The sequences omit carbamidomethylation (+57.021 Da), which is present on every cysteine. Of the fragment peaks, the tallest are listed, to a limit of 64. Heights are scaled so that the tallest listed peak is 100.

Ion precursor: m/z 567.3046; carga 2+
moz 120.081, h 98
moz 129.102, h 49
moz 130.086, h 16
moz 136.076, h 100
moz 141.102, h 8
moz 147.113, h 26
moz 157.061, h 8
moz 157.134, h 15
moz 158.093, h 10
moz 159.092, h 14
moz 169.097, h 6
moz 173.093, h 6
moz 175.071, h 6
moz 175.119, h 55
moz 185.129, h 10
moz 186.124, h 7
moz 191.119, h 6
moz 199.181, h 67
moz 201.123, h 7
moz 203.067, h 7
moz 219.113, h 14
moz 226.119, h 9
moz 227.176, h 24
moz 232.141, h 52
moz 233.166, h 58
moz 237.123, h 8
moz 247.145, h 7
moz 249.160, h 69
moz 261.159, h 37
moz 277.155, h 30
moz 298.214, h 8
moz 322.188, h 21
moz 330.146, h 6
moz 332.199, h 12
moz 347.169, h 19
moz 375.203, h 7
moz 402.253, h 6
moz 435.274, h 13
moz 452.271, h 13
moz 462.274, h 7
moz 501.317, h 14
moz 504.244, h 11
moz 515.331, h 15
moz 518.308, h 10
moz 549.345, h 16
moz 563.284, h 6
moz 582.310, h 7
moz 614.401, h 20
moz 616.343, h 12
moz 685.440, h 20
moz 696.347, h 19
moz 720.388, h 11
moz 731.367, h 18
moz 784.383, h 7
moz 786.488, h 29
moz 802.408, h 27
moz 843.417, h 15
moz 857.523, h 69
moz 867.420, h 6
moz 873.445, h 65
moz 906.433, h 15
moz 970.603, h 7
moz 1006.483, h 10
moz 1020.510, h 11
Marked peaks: y1+ +R (175.12), y4+ +LNV (501.32), y5+ +D (616.34), y6+ +D (731.37), y7+ +A (802.41), y8+ +A (873.45), y9+ +F (1020.51), b2+ +LF (261.16), b3+ +A (332.20), y1-NH3+ (158.09), a2+ (233.17), Imm-F (120.08)
Sequence: LFAADDLNVR (confidence 90%)
Precursor mass error: +6.1 ppm; Explained intensity: 30%; Bonds covered: 7 of 9; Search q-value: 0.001; Neutral mass: 1132.595 Da; Residues the ladder does not order: L7-V9

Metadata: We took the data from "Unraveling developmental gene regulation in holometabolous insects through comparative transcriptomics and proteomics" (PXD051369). Material from Bombyx mori was analysed. Experimental condition: material: whole animal; time: egg, freshly laid (white); stage: egg. The peptides result from digestion with trypsin. The fragmentation method was HCD, and the measurements were made on Orbitrap Exploris 480.